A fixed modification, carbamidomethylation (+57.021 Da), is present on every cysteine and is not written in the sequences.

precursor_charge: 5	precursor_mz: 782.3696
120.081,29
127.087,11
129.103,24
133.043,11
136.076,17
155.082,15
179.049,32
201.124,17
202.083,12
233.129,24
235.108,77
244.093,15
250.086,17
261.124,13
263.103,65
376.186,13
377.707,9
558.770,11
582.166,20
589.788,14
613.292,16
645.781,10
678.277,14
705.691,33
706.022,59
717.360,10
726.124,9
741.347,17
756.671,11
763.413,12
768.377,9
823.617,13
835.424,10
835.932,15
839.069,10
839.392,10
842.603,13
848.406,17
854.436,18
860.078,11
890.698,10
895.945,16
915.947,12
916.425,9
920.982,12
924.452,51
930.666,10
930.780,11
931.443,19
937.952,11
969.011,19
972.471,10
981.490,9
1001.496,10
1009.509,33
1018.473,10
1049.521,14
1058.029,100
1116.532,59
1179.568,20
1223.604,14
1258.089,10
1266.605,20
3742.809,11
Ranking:
- DFLQGRMPGNPYSSNEPGIGPLMRDIKNKICQDC [90%]
Chemical formula: C165H263N49O53S4
Monoisotopic mass: 3906.8274 Da
Error: -4.0 ppm
Share of listed intensity explained: 69%
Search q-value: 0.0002
Measured neutral mass: 3906.812 Da
Order taken from the database: D1-F2, Q4-R6, P8-N10, P11-Y12, N15-E16, G18-I19, P21-D25, I26-I30, C31-D33
Fragment ions: F immonium at 120.081, int PG-CO at 127.087, C(cam) immonium at 133.043, Y immonium at 136.076, int PG at 155.082, y1 at 179.049, int SN at 202.083, int PY-CO at 233.129, a2 at 235.108, int NE at 244.093, int PY at 261.124, b2 at 263.103, b3 at 376.186, b10 2+ at 558.770, y4 at 582.166, y9 2+ at 589.788, int PYSSNE at 678.277, y18 3+ at 705.691, y18 3+ M+1 at 706.022, b6 at 717.360, b7 at 848.406, y14 2+ at 895.945, y15-NH3 2+ at 915.947, y15 2+ at 924.452, y24 3+ at 931.443, y16-NH3 2+ at 972.471, y17 2+ at 1009.509, y18-NH3 2+ at 1049.521, y18 2+ at 1058.029, b10 at 1116.532, y20 2+ at 1179.568, y22-NH3 2+ at 1258.089, y22 2+ at 1266.605

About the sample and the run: Proteolytic enzyme: Asp-N. Which instrument and fragmentation? Orbitrap Exploris 480 and HCD.